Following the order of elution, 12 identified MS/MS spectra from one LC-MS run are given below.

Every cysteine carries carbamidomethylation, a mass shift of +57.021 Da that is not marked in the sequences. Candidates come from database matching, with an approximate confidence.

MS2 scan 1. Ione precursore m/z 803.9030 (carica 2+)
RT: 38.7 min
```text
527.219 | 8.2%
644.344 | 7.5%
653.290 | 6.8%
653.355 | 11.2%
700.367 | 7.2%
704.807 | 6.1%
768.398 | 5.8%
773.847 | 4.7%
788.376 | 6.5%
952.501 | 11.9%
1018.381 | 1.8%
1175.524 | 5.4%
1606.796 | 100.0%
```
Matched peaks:
- y8, 952.501
- y11++ +PQK, 653.355
- b5, 527.219
- b7 +KI, 768.398
- b10 +EYD, 1175.524
- y11-H2O++, 644.344
- parent, 1606.796
Assignment: GDEPQKIEYDALTK
Posterior probability: 90%
Formula: C70H111N17O26 | Precursor error: +1.8 ppm | Matched intensity: 82% | Backbone bonds with an ion: 5 of 13 | From protein: Peptidase family M28 (SAMN05444388_102191, A0A1M5IP66) | Measured neutral mass: 1605.791 Da | Stretches of unproven order: G1-E3, P4-Q5, E8-D10, A11-K14

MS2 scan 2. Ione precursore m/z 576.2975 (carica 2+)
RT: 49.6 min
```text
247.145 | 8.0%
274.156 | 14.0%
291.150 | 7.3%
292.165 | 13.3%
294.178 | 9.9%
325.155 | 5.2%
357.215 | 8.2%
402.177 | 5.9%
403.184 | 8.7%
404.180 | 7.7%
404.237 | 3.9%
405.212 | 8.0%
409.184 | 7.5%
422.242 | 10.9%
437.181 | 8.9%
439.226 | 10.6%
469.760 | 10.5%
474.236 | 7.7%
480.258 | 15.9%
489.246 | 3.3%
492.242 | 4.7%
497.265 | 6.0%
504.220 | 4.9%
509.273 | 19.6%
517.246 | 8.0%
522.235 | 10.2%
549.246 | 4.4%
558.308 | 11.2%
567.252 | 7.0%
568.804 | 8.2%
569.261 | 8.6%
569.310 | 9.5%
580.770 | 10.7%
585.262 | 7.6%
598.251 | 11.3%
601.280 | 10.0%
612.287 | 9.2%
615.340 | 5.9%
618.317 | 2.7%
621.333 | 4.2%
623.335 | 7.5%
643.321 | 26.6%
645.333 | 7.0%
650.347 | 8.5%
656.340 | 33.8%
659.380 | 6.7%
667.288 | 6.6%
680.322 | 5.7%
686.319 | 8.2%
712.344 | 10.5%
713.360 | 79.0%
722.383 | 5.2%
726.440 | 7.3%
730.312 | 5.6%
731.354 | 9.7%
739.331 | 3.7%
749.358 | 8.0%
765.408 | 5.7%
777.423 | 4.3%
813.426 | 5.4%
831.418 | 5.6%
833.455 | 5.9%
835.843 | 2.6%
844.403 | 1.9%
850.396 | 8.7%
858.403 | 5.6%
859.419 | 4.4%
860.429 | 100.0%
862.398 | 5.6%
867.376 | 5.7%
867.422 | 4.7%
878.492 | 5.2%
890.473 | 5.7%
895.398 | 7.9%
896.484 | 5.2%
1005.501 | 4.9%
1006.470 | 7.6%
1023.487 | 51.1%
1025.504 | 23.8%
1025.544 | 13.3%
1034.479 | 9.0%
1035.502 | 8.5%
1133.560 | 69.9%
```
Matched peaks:
- y2 +FK, 294.178
- y3 +Q, 422.242
- y4 +S, 509.273
- y5 +F, 656.340
- y6 +G, 713.360
- y7 +F, 860.429
- y8 +Y, 1023.487
- b2 +KY, 292.165
- b3 +F, 439.226
- b5 +GF, 643.321
- b7 +SQ, 858.403
- b8 +F, 1005.501
- y3-NH3, 405.212
- y4-NH3, 492.242
- y8-NH3, 1006.470
- b2-H2O, 274.156
- b6-H2O, 712.344
Assignment: KYFGFSQFK
Posterior probability: 99%
Formula: C58H78N12O13 | Precursor error: -0.6 ppm | Matched intensity: 43% | Backbone bonds with an ion: 8 of 8 | Measured neutral mass: 1150.580 Da | Stretches of unproven order: none

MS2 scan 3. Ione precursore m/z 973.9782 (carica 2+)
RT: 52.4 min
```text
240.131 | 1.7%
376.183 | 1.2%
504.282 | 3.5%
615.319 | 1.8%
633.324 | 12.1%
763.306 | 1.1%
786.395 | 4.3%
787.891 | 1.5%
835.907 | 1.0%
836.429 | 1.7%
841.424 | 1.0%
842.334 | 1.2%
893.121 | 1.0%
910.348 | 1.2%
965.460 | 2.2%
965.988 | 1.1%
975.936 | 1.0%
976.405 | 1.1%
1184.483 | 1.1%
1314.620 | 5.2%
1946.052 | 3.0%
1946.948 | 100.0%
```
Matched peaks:
- y12, 1314.620
- y14++ +KE, 786.395
- y15++ +V, 835.907
- b3 +FEV, 376.183
- b4 +K, 504.282
- b5 +E, 633.324
- b5-H2O, 615.319
- parent-NH3++, 965.460
- parent, 1946.948
Assignment: FEVKEPGEGSTAYTYIR
Posterior probability: 90%
Formula: C88H131N21O29 | Precursor error: -0.2 ppm | Matched intensity: 88% | Backbone bonds with an ion: 4 of 16 | Measured neutral mass: 1945.942 Da | Stretches of unproven order: F1-E2, P6-R17

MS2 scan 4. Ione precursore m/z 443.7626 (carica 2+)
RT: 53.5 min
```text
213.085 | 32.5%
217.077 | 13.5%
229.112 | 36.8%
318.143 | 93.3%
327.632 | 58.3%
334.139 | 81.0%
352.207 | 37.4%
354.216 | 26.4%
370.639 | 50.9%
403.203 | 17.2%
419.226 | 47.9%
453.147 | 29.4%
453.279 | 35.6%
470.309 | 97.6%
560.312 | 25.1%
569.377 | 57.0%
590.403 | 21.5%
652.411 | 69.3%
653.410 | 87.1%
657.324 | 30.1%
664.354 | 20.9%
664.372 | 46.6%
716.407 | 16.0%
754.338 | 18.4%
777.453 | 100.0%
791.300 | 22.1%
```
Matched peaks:
- y4, 470.309
- y5 +V, 569.377
- y6 +M[Oxidation], 716.407
- b3 +GLM[Oxidation], 318.143
- y4-NH3, 453.279
- y6-CH4SO, 652.411
Assignment: GLM[Oxidation]VPVVR
Posterior probability: 90%
Formula: C39H71N11O10S | Precursor error: +0.0 ppm | Matched intensity: 31% | Backbone bonds with an ion: 3 of 7 | Measured neutral mass: 885.511 Da | Stretches of unproven order: G1-L2, P5-R8

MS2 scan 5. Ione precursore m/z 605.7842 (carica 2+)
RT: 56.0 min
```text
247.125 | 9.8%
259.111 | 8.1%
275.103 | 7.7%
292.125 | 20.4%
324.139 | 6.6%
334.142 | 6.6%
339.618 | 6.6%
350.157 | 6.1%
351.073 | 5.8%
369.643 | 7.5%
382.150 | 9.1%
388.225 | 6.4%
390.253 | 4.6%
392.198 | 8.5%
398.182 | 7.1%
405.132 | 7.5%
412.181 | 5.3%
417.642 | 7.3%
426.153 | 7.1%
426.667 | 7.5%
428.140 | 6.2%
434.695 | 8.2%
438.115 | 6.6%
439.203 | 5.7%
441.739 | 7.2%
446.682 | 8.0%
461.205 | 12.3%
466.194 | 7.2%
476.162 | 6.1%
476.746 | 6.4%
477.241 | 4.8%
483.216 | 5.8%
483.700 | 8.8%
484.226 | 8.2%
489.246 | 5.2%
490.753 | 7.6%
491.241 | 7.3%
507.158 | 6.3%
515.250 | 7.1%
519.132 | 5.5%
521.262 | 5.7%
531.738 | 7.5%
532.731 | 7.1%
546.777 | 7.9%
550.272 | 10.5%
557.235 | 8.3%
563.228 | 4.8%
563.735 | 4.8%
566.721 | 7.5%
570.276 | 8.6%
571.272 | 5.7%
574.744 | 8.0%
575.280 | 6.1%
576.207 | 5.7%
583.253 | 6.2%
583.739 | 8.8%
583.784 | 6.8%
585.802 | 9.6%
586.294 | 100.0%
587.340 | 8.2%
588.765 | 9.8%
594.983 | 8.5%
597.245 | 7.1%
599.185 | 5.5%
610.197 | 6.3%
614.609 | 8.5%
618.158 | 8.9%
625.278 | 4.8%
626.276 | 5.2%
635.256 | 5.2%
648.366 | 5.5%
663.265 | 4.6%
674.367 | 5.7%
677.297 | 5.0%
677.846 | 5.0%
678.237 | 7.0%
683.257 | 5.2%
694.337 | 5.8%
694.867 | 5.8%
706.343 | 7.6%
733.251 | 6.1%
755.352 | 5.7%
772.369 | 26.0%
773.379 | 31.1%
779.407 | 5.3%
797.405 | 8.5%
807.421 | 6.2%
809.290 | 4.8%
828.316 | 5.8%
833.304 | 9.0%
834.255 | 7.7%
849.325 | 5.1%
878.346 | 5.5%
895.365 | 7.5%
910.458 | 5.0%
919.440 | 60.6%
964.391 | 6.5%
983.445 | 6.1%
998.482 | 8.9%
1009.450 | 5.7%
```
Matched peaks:
- y4, 489.246
- y5 +P, 586.294
- y6 +W, 772.369
- y7 +F, 919.440
- b2 +YQ, 292.125
- b3 +F, 439.203
- b4 +W, 625.278
- y6-NH3, 755.352
- y8-H2O++, 515.250
- b2-NH3, 275.103
- int WPN, 398.182
- int PNAE, 412.181
Assignment: YQFWPNAER
Posterior probability: 99%
Formula: C57H75N15O15 | Precursor error: -2.4 ppm | Matched intensity: 29% | Backbone bonds with an ion: 4 of 8 | From protein: Glucosylceramidase (SAMN05444388_101372, A0A1M5GE51) | Measured neutral mass: 1209.554 Da | Stretches of unproven order: Y1-Q2, N6-R9

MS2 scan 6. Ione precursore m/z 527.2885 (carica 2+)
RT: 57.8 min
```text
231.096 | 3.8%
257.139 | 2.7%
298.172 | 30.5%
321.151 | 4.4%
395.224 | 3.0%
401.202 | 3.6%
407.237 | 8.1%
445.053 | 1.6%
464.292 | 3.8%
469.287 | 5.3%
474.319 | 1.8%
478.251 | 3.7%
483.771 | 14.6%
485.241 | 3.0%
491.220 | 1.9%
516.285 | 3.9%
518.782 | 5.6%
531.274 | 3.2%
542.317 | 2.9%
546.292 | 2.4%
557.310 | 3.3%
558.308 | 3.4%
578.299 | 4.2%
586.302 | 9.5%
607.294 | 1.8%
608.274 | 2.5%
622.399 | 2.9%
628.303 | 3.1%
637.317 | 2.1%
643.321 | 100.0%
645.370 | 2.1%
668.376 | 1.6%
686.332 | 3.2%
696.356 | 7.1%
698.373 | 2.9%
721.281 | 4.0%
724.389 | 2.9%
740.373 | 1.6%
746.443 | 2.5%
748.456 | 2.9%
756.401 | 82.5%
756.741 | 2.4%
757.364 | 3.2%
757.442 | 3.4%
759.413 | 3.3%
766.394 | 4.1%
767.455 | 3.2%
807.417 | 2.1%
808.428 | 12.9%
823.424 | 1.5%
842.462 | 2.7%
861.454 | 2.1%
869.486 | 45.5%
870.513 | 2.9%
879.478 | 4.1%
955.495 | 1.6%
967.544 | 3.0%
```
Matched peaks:
- y4, 586.302
- y5 +G, 643.321
- y6 +I, 756.401
- y7 +I, 869.486
- y8++ +P, 483.771
- b3 +SPI, 298.172
- b8, 879.478
- y2-NH3, 321.151
- b7-H2O, 698.373
- b8-H2O, 861.454
- parent-NH3++, 518.782
Assignment: SPIIGTFYR
Posterior probability: 99%
Formula: C50H76N12O13 | Precursor error: -2.9 ppm | Matched intensity: 66% | Backbone bonds with an ion: 6 of 8 | Measured neutral mass: 1052.562 Da | Stretches of unproven order: T6-Y8

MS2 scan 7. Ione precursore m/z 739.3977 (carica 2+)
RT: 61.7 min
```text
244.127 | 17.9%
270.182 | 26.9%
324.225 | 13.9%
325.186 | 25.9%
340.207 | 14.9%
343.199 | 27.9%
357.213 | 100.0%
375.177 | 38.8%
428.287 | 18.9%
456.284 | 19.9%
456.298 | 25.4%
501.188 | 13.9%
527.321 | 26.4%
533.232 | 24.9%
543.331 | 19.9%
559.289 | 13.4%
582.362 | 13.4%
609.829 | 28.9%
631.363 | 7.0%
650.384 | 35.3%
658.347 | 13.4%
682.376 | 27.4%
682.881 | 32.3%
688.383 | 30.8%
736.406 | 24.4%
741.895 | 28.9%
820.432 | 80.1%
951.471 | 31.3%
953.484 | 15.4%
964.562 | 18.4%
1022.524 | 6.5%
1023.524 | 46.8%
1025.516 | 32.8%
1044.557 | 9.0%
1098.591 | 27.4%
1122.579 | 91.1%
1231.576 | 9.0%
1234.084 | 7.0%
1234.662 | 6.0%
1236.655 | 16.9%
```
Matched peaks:
- y7, 820.432
- y8 +M, 951.471
- y9 +A, 1022.524
- y11 +IV, 1234.662
- b2 +DK, 244.127
- b3 +I, 357.213
- b4 +V, 456.284
- b5 +A, 527.321
- b6 +M, 658.347
- b10-H2O, 1025.516
- a4, 428.287
Assignment: DKIVAMPSSNLFR
Posterior probability: 90%
Formula: C65H108N18O19S | Precursor error: +3.4 ppm | Matched intensity: 33% | Backbone bonds with an ion: 5 of 12 | From protein: Outer membrane cobalamin receptor protein (SAMN05444388_10111, A0A1M5FM86) | Measured neutral mass: 1476.781 Da | Stretches of unproven order: D1-K2, P7-R13

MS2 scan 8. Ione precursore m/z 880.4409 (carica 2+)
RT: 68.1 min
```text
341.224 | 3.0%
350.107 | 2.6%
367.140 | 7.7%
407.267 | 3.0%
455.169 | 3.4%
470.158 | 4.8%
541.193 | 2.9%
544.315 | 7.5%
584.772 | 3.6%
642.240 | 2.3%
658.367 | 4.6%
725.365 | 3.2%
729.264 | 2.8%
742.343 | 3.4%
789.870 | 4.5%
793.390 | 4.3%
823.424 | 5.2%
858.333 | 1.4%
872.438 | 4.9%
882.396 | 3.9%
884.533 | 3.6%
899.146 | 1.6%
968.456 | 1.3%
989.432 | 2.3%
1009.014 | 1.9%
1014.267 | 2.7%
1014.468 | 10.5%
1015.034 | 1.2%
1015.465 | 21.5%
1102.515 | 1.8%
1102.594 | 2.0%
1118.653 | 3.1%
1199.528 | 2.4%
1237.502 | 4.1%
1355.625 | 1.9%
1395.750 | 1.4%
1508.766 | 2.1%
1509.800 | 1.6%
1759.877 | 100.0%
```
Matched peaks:
- y3 +FLK, 407.267
- y4 +H, 544.315
- y5 +N, 658.367
- y7 +LL, 884.533
- y9 +SF, 1118.653
- y13, 1508.766
- y14++ +H, 823.424
- b3 +NHD, 367.140
- b5 +SS, 541.193
- b6 +T, 642.240
- b9 +SFL, 989.432
- b10 +L, 1102.515
- b3-NH3, 350.107
- b8-H2O, 858.333
- b11-NH3, 1199.528
- b13-NH3++, 742.343
- parent, 1759.877
Assignment: NHDSSTSFLLNHFLK
Posterior probability: 99%
Formula: C79H118N22O24 | Precursor error: -1.0 ppm | Matched intensity: 63% | Backbone bonds with an ion: 10 of 14 | From protein: Glucose-6-phosphate isomerase (pgi, A5FLZ7) | Measured neutral mass: 1758.867 Da | Stretches of unproven order: S7-F8, F13-K15

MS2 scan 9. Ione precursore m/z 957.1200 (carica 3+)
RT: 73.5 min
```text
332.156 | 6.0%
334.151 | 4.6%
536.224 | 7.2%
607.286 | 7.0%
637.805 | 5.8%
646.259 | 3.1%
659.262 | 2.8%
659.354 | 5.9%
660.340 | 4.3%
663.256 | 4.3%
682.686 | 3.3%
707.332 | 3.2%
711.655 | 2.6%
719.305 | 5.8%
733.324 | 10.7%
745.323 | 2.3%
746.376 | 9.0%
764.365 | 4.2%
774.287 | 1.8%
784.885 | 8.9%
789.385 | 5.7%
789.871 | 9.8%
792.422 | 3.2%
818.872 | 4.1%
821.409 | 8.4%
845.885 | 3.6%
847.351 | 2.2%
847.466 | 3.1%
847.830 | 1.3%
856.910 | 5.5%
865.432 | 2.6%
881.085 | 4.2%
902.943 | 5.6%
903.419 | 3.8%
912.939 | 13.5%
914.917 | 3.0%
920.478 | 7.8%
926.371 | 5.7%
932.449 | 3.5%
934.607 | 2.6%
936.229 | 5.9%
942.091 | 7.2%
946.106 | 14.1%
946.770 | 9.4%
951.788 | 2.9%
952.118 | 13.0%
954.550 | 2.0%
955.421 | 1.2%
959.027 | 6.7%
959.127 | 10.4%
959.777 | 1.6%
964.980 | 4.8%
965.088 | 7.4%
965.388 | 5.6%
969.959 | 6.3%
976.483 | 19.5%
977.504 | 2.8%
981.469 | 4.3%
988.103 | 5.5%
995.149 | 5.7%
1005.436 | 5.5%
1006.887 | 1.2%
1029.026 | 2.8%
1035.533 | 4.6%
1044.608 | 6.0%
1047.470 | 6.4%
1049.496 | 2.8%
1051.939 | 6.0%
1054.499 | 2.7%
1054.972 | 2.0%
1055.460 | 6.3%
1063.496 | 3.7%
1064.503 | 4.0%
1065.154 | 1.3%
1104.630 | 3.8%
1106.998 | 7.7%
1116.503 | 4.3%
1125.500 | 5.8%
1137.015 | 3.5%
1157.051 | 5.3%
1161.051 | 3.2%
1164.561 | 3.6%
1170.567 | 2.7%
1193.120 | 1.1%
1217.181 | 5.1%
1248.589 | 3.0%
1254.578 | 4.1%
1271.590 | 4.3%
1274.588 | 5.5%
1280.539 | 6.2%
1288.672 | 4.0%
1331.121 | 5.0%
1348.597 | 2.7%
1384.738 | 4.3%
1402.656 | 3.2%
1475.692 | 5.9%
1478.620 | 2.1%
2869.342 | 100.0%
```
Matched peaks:
- y6, 659.354
- y7 +S, 746.376
- y9 +DA, 932.449
- y10 +D, 1047.470
- y12 +NL, 1274.588
- y12++, 637.805
- b6, 707.332
- b9 +LVG, 976.483
- b11 +GM, 1164.561
- b14-NH3++, 733.324
- b15-H2O++, 789.385
- b15-NH3++, 789.871
- b17-H2O++, 902.943
- b17-NH3++, 903.419
- b22-H2O++, 1125.500
- parent, 2869.342
Assignment: NPHPNFLVGGMACSINLDDASGLNAER
Posterior probability: 90%
Formula: C120H189N37O41S2 | Precursor error: +3.4 ppm | Matched intensity: 35% | Backbone bonds with an ion: 8 of 26 | From protein: Hydrogenase (BKM63_22915, A0A1J7CJ95) | Measured neutral mass: 2868.338 Da | Stretches of unproven order: N1-F6, L7-G9, G10-M11, A12-I15, N16-L17, D19-A20, G22-R27

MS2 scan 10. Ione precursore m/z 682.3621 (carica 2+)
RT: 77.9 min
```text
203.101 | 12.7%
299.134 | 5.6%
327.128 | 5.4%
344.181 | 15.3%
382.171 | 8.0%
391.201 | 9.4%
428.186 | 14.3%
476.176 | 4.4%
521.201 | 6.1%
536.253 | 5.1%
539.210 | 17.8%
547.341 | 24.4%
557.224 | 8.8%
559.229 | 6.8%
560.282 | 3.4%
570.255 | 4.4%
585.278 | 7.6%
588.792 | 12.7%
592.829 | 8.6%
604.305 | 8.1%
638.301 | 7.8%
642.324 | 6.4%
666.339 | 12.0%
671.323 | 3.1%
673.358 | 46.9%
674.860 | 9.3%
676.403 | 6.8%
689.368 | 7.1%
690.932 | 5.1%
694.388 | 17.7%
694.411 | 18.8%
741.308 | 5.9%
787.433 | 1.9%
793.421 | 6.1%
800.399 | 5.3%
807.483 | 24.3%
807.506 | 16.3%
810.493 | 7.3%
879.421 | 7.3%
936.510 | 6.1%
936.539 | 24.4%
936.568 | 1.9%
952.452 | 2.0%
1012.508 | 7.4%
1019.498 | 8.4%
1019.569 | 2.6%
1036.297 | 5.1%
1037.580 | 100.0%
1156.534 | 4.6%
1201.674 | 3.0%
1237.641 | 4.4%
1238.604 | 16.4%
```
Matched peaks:
- y5, 547.341
- y6 +F, 694.411
- y7 +I, 807.506
- y8 +E, 936.539
- y9 +T, 1037.580
- b2 +YY, 327.128
- b3 +T, 428.186
- b4 +E, 557.224
- y6-H2O, 676.403
- y9-H2O, 1019.569
- b4-H2O, 539.210
- a2, 299.134
- parent-H2O++, 673.358
- int TEI, 344.181
Assignment: YYTEIFSILSK
Posterior probability: 99%
Formula: C66H98N12O19 | Precursor error: +1.9 ppm | Matched intensity: 52% | Backbone bonds with an ion: 5 of 10 | From protein: Glycosyltransferase involved in cell wall bisynthesis (SAMN05444388_105258, A0A1M5P838) | Measured neutral mass: 1362.710 Da | Stretches of unproven order: S7-K11

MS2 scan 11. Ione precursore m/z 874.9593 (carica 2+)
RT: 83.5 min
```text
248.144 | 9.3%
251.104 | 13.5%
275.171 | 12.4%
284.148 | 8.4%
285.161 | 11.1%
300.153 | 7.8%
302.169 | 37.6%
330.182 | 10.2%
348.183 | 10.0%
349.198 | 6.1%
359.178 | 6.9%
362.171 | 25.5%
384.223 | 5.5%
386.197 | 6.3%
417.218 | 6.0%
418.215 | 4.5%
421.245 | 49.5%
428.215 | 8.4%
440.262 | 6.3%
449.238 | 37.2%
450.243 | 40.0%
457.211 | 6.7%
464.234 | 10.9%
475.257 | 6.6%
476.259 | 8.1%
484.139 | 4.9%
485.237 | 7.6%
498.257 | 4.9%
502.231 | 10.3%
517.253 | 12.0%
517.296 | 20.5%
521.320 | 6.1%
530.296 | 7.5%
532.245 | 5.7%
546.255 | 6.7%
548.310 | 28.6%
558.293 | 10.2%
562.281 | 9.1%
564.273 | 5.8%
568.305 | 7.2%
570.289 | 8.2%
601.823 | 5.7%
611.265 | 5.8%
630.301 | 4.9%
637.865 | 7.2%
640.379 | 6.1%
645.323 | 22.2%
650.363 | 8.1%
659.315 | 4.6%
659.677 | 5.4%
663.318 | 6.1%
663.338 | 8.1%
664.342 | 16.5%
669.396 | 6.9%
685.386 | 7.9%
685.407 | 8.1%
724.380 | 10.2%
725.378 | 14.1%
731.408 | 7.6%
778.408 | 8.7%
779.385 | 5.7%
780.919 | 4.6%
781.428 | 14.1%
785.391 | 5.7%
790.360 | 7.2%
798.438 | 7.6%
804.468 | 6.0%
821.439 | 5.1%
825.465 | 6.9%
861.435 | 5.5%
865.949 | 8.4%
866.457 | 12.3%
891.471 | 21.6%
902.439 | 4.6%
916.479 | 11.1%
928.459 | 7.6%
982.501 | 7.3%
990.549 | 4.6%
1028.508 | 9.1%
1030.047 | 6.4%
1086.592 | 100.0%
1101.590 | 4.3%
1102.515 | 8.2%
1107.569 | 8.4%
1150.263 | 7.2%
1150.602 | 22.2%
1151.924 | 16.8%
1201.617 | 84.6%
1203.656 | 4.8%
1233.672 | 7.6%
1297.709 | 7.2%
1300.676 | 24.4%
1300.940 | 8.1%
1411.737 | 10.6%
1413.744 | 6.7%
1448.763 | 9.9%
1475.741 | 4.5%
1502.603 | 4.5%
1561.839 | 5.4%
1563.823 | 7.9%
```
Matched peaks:
- y3 +GAK, 275.171
- y5 +IE, 517.296
- y10, 1086.592
- y11 +D, 1201.617
- y12 +V, 1300.676
- y13++ +F, 724.380
- y14++ +I, 780.919
- b3 +TSI, 302.169
- b4 +F, 449.238
- b5 +V, 548.310
- b6 +D, 663.338
- b10, 1101.590
- y4-H2O, 386.197
- b5-H2O, 530.296
- b6-H2O, 645.323
- a4, 421.245
- parent-H2O++, 865.949
- parent-NH3++, 866.457
- int IEG, 300.153
- int FVD, 362.171
- int IFVD, 475.257
Assignment: TSIFVDPVLEMIEGAK
Posterior probability: 99%
Formula: C79H129N17O25S | Precursor error: -1.5 ppm | Matched intensity: 44% | Backbone bonds with an ion: 8 of 15 | From protein: Pyridoxine 5'-phosphate synthase (pdxJ, A5FJ95) | Measured neutral mass: 1747.904 Da | Stretches of unproven order: T1-S2, P7-E10, I12-E13, G14-K16

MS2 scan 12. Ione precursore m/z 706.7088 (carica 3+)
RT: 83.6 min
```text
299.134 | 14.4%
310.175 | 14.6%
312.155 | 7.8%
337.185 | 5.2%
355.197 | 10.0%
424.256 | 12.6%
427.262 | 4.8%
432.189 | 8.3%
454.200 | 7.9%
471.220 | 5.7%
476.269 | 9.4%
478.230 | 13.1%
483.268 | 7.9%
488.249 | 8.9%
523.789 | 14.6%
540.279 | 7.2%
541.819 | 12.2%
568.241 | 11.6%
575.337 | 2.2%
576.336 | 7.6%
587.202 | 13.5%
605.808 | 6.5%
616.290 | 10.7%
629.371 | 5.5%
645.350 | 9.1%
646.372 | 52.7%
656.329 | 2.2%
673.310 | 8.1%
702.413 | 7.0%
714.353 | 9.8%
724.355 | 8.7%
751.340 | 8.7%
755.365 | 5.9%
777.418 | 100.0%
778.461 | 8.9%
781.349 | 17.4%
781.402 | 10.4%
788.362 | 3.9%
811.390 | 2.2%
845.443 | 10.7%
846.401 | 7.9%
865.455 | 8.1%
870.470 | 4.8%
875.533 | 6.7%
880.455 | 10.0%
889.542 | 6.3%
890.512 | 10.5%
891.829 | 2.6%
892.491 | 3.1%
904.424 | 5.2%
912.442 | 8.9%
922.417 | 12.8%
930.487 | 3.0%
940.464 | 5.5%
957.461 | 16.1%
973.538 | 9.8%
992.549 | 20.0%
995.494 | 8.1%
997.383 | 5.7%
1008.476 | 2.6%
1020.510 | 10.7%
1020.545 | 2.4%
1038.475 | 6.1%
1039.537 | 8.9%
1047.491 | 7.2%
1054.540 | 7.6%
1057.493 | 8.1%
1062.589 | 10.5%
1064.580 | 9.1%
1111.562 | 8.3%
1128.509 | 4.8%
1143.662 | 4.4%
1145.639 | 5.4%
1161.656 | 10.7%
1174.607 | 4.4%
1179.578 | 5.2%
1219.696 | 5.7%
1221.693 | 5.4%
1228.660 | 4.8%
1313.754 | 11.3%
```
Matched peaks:
- y4, 476.269
- y5 +V, 575.337
- y6 +A, 646.372
- y7 +M, 777.418
- y8 +I, 890.512
- y10 +AT, 1062.589
- y11 +V, 1161.656
- b7, 616.290
- b11, 957.461
- y9-H2O, 973.538
- y11-H2O, 1143.662
- y13-H2O, 1313.754
- b4-H2O, 355.197
Assignment: GTTLGADNGLGVATIMAVLESK
Posterior probability: 90%
Formula: C90H156N24O32S | Precursor error: +0.4 ppm | Matched intensity: 33% | Backbone bonds with an ion: 8 of 21 | From protein: Cytosol non-specific dipeptidase (Fjoh_2400, A5FH86) | Measured neutral mass: 2117.105 Da | Stretches of unproven order: G1-D7, N8-G11, A13-T14, L19-K22

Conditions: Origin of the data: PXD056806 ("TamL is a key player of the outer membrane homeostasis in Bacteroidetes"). The sample was sourced from Flavobacterium johnsoniae. The sample: medium: CYE medium. Peptides were produced with trypsin as the protease. Recorded on timsTOF Pro.